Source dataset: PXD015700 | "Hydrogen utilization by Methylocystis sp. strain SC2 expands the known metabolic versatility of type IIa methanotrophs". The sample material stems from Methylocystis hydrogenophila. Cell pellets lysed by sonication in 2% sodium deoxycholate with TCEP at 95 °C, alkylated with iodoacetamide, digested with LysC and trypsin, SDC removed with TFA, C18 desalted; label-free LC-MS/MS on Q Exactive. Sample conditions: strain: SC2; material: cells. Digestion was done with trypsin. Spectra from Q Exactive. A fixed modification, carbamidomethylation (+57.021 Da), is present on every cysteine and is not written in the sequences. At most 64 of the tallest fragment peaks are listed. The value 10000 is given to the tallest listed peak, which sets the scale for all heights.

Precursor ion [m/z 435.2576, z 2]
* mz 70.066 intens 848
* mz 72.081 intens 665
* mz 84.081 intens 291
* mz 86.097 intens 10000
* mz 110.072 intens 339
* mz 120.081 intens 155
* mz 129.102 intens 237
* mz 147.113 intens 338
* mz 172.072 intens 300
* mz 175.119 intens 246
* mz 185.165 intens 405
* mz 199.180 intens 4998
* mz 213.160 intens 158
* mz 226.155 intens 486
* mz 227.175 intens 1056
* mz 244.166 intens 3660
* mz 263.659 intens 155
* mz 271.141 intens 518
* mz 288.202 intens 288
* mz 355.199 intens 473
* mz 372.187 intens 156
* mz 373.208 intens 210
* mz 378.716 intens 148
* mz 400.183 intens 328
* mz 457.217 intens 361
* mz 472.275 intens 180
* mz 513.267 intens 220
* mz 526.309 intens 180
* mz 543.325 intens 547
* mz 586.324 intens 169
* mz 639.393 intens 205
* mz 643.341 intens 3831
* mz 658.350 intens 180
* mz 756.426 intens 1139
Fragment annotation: 70.066 [immonium P] | 72.081 [immonium V] | 84.081 [immonium K-NH3] | 86.097 [immonium L/I] | 129.102 [y1-H2O] | 147.113 [y1] | 172.072 [internal GN] | 199.180 [a2] | 226.155 [y2-H2O] | 227.175 [b2] | 244.166 [y2] | 271.141 [internal GNV] | 355.199 [y3-H2O] | 373.208 [y3] | 378.716 [y7++] | 400.183 [internal GNVE] | 472.275 [y4] | 586.324 [y5] | 643.341 [y6] | 756.426 [y7]
Sequence: LLGNVEPK, very strong
Precursor mass error: -1.3 ppm
Protein: 3-oxoacyl-[acyl-carrier-protein] synthase 2 (fabF, A0ABX6EIP6)
Precursor neutral mass: 868.501 Da